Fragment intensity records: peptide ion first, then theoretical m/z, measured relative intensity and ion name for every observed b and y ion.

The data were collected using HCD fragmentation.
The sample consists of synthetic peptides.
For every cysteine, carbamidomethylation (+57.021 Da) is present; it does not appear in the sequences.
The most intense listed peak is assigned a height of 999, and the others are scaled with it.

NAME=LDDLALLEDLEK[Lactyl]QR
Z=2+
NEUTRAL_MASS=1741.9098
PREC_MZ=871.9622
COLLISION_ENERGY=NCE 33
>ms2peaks
175.119 [152] = y1+
229.118 [179] = b2+
303.178 [81] = y2+
344.145 [712] = b3+
457.229 [106] = b4+
503.294 [174] = y3+
528.266 [285] = b5+
632.336 [153] = y4+
641.350 [107] = b6+
745.420 [348] = y5+
754.435 [12] = b7+
860.447 [427] = y6+
989.490 [842] = y7+
998.504 [12] = b9+
1102.574 [999] = y8+
1215.658 [752] = y9+
1286.695 [465] = y10+
1399.779 [50] = y11+
1514.806 [26] = y12+
1629.833 [12] = y13+

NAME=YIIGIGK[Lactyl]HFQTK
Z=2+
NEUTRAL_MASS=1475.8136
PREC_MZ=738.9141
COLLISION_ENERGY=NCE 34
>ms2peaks
147.113 [215] = y1+
248.160 [191] = y2+
277.155 [779] = b2+
376.219 [51] = y3+
390.239 [38] = b3+
447.260 [179] = b4+
459.246 [132] = y7++
515.788 [129] = y8++
523.287 [319] = y4+
544.298 [273] = y9++
600.840 [392] = y10++
660.346 [369] = y5+
860.462 [119] = y6+
917.484 [776] = y7+
954.541 [56] = b8+
1030.568 [179] = y8+
1087.589 [999] = y9+
1200.674 [784] = y10+
1229.668 [44] = b10+

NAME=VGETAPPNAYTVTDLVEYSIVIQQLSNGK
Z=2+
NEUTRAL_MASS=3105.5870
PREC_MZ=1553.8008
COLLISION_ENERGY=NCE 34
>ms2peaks
147.113 [81] = y1+
157.097 [80] = b2+
204.134 [290] = y2+
286.140 [221] = b3+
318.177 [349] = y3+
387.187 [83] = b4+
405.209 [979] = y4+
458.225 [207] = b5+
518.293 [761] = y5+
555.277 [116] = b6+
646.352 [495] = y6+
766.373 [115] = b8+
774.410 [942] = y7+
837.410 [202] = b9+
887.495 [999] = y8+
986.563 [658] = y9+
1000.473 [130] = b10+
1099.647 [175] = y10+
1101.521 [66] = b11+
1186.679 [379] = y11+
1200.589 [70] = b12+
1301.637 [321] = b13+
1325.192 [194] = y24++
1349.742 [240] = y12+
1478.785 [306] = y13+
1577.853 [212] = y14+
1690.937 [99] = y15+
1907.012 [96] = y17+

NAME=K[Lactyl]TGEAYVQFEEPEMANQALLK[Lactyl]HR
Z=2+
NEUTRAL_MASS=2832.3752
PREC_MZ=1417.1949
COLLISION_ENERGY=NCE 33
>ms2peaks
175.119 [206] = y1+
302.171 [178] = b2+
312.178 [209] = y2+
359.193 [67] = b3+
488.235 [115] = b4+
512.294 [246] = y3+
559.272 [128] = b5+
625.378 [128] = y4+
722.336 [82] = b6+
738.462 [121] = y5+
809.499 [140] = y6+
821.404 [88] = b7+
937.558 [130] = y7+
949.463 [65] = b8+
1051.601 [153] = y8+
1122.638 [112] = y9+
1253.678 [131] = y10+
1479.774 [999] = y12+
1608.816 [312] = y13+
1737.859 [241] = y14+
1884.927 [186] = y15+

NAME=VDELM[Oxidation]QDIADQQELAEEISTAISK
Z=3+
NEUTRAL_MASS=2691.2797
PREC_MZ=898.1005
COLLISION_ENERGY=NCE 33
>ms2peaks
147.113 [312] = y1+
215.103 [211] = b2+
234.145 [707] = y2+
344.145 [431] = b3+
347.229 [332] = y3+
360.219 [81] = y7++
418.266 [241] = y4+
457.229 [184] = b4+
519.314 [273] = y5+
604.265 [301] = b5+
606.346 [902] = y6+
719.430 [507] = y7+
732.323 [203] = b6+
847.350 [615] = b7+
848.472 [504] = y8+
866.934 [86] = y16++
960.434 [420] = b8+
977.515 [885] = y9+
1031.471 [352] = b9+
1048.552 [999] = y10+
1146.498 [173] = b10+
1161.636 [563] = y11+
1274.557 [88] = b11+
1290.679 [324] = y12+

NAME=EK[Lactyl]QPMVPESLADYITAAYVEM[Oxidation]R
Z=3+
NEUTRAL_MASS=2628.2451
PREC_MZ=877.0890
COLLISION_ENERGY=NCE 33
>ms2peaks
175.119 [296] = y1+
322.154 [126] = y2+
330.166 [264] = b2+
451.197 [117] = y3+
458.225 [348] = b3+
550.265 [173] = y4+
686.318 [97] = b5+
713.329 [315] = y5+
784.366 [313] = y6+
785.386 [999] = b6+
855.403 [359] = y7+
956.451 [563] = y8+
972.475 [96] = y17++
1011.482 [60] = b8+
1069.535 [218] = y9+
1098.514 [53] = b9+
1232.598 [102] = y10+
1347.625 [114] = y11+
1418.662 [65] = y12+

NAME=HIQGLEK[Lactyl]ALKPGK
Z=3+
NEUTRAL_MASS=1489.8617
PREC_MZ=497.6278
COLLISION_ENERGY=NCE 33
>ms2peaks
147.113 [324] = y1+
204.134 [136] = y2+
251.150 [999] = b2+
301.187 [631] = y3+
307.205 [28] = y6++
379.209 [44] = b3+
407.263 [73] = y7++
429.282 [136] = y4+
436.230 [195] = b4+
542.366 [160] = y5+
549.314 [172] = b5+
613.403 [251] = y6+
678.357 [230] = b6+
813.519 [84] = y7+
878.473 [53] = b7+
949.510 [37] = b8+
1062.594 [33] = b9+

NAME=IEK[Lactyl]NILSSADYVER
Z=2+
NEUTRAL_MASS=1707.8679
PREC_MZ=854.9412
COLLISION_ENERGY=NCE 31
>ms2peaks
175.119 [236] = y1+
243.134 [147] = b2+
304.162 [97] = y2+
403.230 [66] = y3+
443.250 [357] = b3+
479.266 [9] = b8++
557.293 [313] = b4+
566.293 [233] = y4+
572.298 [2] = b10++
670.377 [224] = b5+
681.320 [108] = y5+
703.364 [4] = b12++
733.878 [14] = y12++
752.357 [118] = y6+
783.461 [37] = b6+
839.389 [299] = y7+
870.493 [2] = b7+
926.421 [861] = y8+
1028.562 [3] = b9+
1039.505 [999] = y9+
1152.589 [265] = y10+
1266.632 [297] = y11+
1466.749 [59] = y12+

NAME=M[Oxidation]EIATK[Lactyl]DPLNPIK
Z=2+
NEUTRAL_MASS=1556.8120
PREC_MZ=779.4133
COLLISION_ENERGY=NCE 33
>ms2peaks
147.113 [309] = y1+
260.197 [100] = y2+
277.085 [797] = b2+
341.218 [44] = y6++
357.250 [608] = y3+
390.169 [950] = b3+
461.206 [92] = b4+
471.293 [273] = y4+
681.429 [999] = y6+
762.370 [831] = b6+
796.456 [310] = y7+
877.397 [56] = b7+
996.572 [227] = y8+
1097.620 [441] = y9+
1168.657 [759] = y10+
1281.741 [197] = y11+

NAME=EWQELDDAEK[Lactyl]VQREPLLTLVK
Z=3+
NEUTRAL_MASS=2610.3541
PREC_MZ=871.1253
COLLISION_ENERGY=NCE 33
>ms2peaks
147.113 [832] = y1+
246.181 [710] = y2+
316.129 [247] = b2+
359.265 [329] = y3+
444.188 [260] = b3+
460.313 [454] = y4+
534.842 [70] = y9++
573.230 [106] = b4+
573.397 [198] = y5+
598.872 [101] = y10++
648.406 [98] = y11++
708.320 [69] = b11++
748.464 [230] = y12++
783.534 [214] = y7+
812.985 [115] = y13++
848.504 [470] = y14++
906.017 [474] = y15++
963.531 [999] = y16++
1020.073 [771] = y17++
1068.678 [76] = y9+
1084.594 [666] = y18++
1148.623 [294] = y19++
1196.736 [146] = y10+
1295.805 [125] = y11+
1495.921 [81] = y12+
1624.963 [69] = y13+

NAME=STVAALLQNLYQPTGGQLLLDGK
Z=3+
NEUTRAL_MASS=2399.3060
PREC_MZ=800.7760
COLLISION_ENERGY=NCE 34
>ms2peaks
147.113 [87] = y1+
189.087 [78] = b2+
204.134 [180] = y2+
288.155 [120] = b3+
319.161 [142] = y3+
359.193 [107] = b4+
430.230 [184] = b5+
432.245 [161] = y4+
543.314 [126] = b6+
545.329 [140] = y5+
549.811 [198] = y11++
658.413 [127] = y6+
784.456 [49] = b8+
843.493 [88] = y8+
898.499 [102] = b9+
900.515 [213] = y9+
1001.563 [156] = y10+
1011.583 [169] = b10+
1098.615 [999] = y11+
1389.737 [106] = y13+

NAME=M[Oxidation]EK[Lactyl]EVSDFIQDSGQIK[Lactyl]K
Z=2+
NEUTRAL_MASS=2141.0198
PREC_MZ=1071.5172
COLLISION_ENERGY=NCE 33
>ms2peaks
147.113 [75] = y1+
277.085 [94] = b2+
347.229 [405] = y2+
460.313 [197] = y3+
477.201 [999] = b3+
606.244 [424] = b4+
645.393 [184] = y5+
705.312 [121] = b5+
732.425 [348] = y6+
847.452 [255] = y7+
975.511 [241] = y8+
998.464 [55] = b16++
1088.595 [198] = y9+
1235.663 [261] = y10+
1350.690 [190] = y11+
1437.722 [506] = y12+
1536.790 [202] = y13+

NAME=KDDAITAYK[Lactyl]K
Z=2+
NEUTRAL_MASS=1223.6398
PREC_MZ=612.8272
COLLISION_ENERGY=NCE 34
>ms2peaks
147.113 [685] = y1+
244.129 [224] = b2+
347.229 [999] = y2+
359.156 [177] = b3+
430.193 [62] = b4+
510.292 [277] = y3+
543.277 [138] = b5+
581.329 [212] = y4+
682.377 [493] = y5+
715.362 [175] = b7+
795.461 [162] = y6+
866.498 [196] = y7+
878.425 [120] = b8+
981.525 [303] = y8+
1096.552 [467] = y9+

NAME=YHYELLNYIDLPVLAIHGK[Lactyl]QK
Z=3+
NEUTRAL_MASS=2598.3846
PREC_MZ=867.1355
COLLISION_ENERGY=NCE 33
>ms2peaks
147.113 [256] = y1+
275.171 [95] = y2+
301.130 [838] = b2+
464.193 [204] = b3+
467.227 [48] = b7++
475.287 [104] = y3+
483.790 [126] = y8++
532.309 [385] = y4+
533.324 [76] = y9++
548.759 [93] = b8++
581.851 [321] = y10++
593.235 [166] = b4+
638.393 [85] = y11++
669.368 [537] = y5+
706.320 [397] = b5+
782.452 [230] = y6+
819.404 [336] = b6+
853.489 [416] = y7+
933.446 [411] = b7+
966.573 [308] = y8+
1065.641 [99] = y9+
1096.510 [394] = b8+
1162.694 [999] = y10+
1209.594 [158] = b9+
1275.778 [105] = y11+
1324.621 [439] = b10+
1390.805 [155] = y12+
1437.705 [136] = b11+
1503.889 [70] = y13+
1666.953 [90] = y14+